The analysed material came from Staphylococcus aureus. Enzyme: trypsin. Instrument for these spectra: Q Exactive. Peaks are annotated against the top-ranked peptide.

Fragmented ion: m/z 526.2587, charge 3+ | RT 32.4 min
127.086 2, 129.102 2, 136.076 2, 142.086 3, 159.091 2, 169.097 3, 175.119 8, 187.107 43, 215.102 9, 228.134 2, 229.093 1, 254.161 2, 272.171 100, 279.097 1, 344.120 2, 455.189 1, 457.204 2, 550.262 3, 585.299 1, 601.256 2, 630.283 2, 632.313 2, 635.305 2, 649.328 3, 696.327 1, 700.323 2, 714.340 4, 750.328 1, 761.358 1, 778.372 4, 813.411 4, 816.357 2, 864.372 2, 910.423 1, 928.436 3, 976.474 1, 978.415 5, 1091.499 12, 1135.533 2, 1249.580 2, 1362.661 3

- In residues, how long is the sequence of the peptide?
  13 amino acid residues.

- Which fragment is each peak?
  136.076 (imm. Y); 175.119 (y1); 187.107 (a2); 215.102 (b2); 228.134 (int. LN); 229.093 (int. NN); 254.161 (y2-H2O); 272.171 (y2); 279.097 (int. YD); 344.120 (int. NND); 457.204 (int. LNND); 550.262 (y4); 649.328 (y5); 778.372 (y6); 910.423 (b8-H2O); 928.436 (b8); 1135.533 (y9); 1249.580 (y10); 1362.661 (y11)

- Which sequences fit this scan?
  DVLNNDKEVYDPR (prob. 0.99)

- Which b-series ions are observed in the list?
  b2 and b8.